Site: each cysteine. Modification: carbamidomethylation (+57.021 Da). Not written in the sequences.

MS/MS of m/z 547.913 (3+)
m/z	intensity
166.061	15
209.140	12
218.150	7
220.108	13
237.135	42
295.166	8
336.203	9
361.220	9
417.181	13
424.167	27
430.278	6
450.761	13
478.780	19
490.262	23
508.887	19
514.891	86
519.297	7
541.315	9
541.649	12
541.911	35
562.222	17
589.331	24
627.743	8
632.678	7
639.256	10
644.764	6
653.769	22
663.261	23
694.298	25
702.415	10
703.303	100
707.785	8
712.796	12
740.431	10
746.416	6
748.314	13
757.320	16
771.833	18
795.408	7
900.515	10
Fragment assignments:
218.150 → y(2)
519.297 → y(5)
795.408 → y(7)
653.769 → y(11)++
703.303 → y(12)++
771.833 → y(13)++
514.891 → y(13)+++
237.135 → b(2)
336.203 → b(3)
424.167 → b(7)++
562.222 → b(9)++
627.743 → b(10)++
663.261 → b(11)++
712.796 → b(12)++
748.314 → b(13)++
644.764 → y(11)-H2O++
694.298 → y(12)-H2O++
209.140 → a(2)
541.911 → parent-H2O+++
Best candidate: VHVTQEDFEMAVAK plus a calcium ion in place of two protons (+37.947 Da), site not determined (probable)
From protein: 26S proteasome regulatory subunit 8 (PSMC5, P62195)
Protein positions: 376-389
Precursor neutral mass: 1640.717 Da

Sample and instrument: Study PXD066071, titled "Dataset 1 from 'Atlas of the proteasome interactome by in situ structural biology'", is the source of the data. Species: Homo sapiens. Sample conditions: treatment: in situ SDA crosslinking with UV; fraction: SEC fraction 8. Proteins were subjected to digestion with trypsin. Acquired on Orbitrap Eclipse.